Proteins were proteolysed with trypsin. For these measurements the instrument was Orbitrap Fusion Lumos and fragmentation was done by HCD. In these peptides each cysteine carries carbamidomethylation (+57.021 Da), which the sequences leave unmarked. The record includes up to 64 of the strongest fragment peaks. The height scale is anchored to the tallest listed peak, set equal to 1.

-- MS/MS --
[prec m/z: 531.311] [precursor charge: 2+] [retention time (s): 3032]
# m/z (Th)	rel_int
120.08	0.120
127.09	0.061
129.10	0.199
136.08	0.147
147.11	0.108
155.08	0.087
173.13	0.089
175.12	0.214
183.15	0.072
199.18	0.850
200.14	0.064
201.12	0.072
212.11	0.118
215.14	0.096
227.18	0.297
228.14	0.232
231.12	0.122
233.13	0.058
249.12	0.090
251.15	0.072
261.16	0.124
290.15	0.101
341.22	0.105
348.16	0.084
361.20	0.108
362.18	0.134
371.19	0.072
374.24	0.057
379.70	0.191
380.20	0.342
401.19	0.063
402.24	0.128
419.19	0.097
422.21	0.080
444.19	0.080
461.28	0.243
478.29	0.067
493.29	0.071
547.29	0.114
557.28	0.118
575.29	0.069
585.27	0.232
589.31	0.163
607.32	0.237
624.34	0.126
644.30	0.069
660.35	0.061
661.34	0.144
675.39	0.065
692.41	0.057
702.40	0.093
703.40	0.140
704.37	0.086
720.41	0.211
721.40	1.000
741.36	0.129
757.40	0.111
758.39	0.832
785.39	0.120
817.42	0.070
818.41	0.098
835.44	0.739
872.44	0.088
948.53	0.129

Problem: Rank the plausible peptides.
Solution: {"IINPYSLNK": 0.99}

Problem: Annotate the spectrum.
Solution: [(129.10, "y1-H2O"), (136.08, "imm. Y"), (147.11, "y1"), (173.13, "internal SL-CO"), (199.18, "a2"), (200.14, "internal IN-CO"), (201.12, "internal SL"), (212.11, "internal NP"), (227.18, "b2"), (228.14, "internal IN"), (261.16, "y2"), (341.22, "b3"), (348.16, "internal PYS"), (361.20, "y6^2"), (374.24, "y3"), (461.28, "y4"), (575.29, "internal PYSLN"), (624.34, "y5"), (704.37, "y6-NH3"), (721.40, "y6"), (817.42, "y7-H2O"), (818.41, "y7-NH3"), (835.44, "y7"), (948.53, "y8")]

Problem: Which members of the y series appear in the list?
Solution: y1, y2, y3, y4, y5, y6, y7 and y8.

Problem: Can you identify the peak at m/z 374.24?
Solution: At m/z 374.24 the ion is y3, which denotes the last 3 residues (LNK), charge 1+.